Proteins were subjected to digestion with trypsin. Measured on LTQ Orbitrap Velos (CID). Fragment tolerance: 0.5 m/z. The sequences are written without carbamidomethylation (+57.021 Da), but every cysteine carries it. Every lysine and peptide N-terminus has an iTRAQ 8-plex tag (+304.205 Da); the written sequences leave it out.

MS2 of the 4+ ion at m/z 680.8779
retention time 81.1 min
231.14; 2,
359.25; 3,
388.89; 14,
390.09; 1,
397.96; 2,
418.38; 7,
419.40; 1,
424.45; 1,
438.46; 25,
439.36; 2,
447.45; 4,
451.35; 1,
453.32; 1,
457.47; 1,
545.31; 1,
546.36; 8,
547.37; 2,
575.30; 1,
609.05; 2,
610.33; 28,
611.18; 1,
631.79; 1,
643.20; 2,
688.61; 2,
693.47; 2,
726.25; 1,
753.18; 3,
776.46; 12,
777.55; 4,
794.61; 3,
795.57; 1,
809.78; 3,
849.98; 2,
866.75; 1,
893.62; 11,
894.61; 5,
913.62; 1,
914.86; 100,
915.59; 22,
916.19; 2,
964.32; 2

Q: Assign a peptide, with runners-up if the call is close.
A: IQFTVPLLEPHLDPEAAEQIR
Probability correct: 99%

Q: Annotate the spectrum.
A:
y16^2	914.86
y16^3	610.33
b4-H2O	776.46
b5	893.62
b2	546.36
b1	418.38
b5 iso1	894.61
b5^2	447.45
y13^2	753.18
b4	794.61
y14^2	809.78
y17^3	643.20
b4^2	397.96
y12^2	688.61
b2 iso1	547.37
b1 iso1	419.40
b4 iso1	795.57